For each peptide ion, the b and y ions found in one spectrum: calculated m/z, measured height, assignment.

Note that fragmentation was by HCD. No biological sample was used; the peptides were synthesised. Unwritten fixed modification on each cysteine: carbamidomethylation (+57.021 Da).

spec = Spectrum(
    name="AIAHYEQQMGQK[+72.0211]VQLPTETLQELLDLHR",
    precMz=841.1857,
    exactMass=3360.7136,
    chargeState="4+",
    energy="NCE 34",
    peakList=[
    (175.119, 46, "y1"),
    (185.128, 9, "b2"),
    (256.166, 2, "b3"),
    (312.178, 23, "y2"),
    (393.224, 19, "b4"),
    (407.198, 10, "b7^2"),
    (425.262, 47, "y3"),
    (471.227, 14, "b8^2"),
    (522.282, 3, "y13^3"),
    (536.748, 5, "b9^2"),
    (540.289, 44, "y4"),
    (556.288, 22, "b5"),
    (565.258, 3, "b10^2"),
    (653.373, 38, "y5"),
    (683.870, 4, "y11^2"),
    (685.330, 32, "b6"),
    (729.346, 37, "b12^2"),
    (734.394, 10, "y12^2"),
    (766.457, 38, "y6"),
    (782.920, 92, "y13^2"),
    (813.389, 37, "b7"),
    (839.462, 27, "y14^2"),
    (895.500, 62, "y7"),
    (899.451, 2, "b15^2"),
    (903.491, 3, "y15^2"),
    (941.448, 74, "b8"),
    (953.026, 6, "y16^2"),
    (1023.558, 59, "y8"),
    (1053.084, 5, "y17^2"),
    (1072.488, 34, "b9"),
    (1129.510, 23, "b10"),
    (1136.642, 32, "y9"),
    (1237.690, 27, "y10"),
    (1257.568, 62, "b11"),
    (1366.733, 18, "y11"),
    (1457.684, 10, "b12"),
    (1467.780, 14, "y12"),
    (1556.753, 5, "b13"),
    (1564.833, 100, "y13"),
    (1677.917, 10, "y14"),
    (1805.976, 3, "y15")
]
)

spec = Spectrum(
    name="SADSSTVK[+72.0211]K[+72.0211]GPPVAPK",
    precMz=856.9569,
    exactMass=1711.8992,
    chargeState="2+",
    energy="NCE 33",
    peakList=[
    (147.113, 24, "y1"),
    (159.076, 19, "b2"),
    (244.166, 58, "y2"),
    (274.103, 22, "b3"),
    (315.203, 45, "y3"),
    (361.135, 15, "b4"),
    (448.167, 3, "b5"),
    (511.324, 8, "y5"),
    (533.319, 4, "y9^2"),
    (549.215, 4, "b6"),
    (608.377, 63, "y6"),
    (648.284, 5, "b7"),
    (665.398, 100, "y7"),
    (777.922, 33, "y14^2"),
    (865.514, 54, "y8"),
    (1065.630, 67, "y9"),
    (1105.537, 4, "b10"),
    (1164.699, 25, "y10"),
    (1265.746, 24, "y11"),
    (1352.778, 6, "y12")
]
)

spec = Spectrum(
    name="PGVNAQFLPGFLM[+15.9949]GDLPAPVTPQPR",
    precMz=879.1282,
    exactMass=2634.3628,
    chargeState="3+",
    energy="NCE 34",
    peakList=[
    (155.081, 7, "b2"),
    (175.119, 16, "y1"),
    (254.150, 6, "b3"),
    (368.193, 7, "b4"),
    (397.730, 14, "y7^2"),
    (439.230, 6, "b5"),
    (497.283, 16, "y4"),
    (567.289, 7, "b6"),
    (598.331, 15, "y5"),
    (697.399, 6, "y6"),
    (714.357, 11, "b7"),
    (794.452, 43, "y7"),
    (827.441, 21, "b8"),
    (865.489, 10, "y8"),
    (962.542, 100, "y9"),
    (1075.626, 8, "y10"),
    (1128.584, 7, "b11"),
    (1247.674, 4, "y12"),
    (1394.710, 5, "y13"),
    (1560.752, 4, "b15")
]
)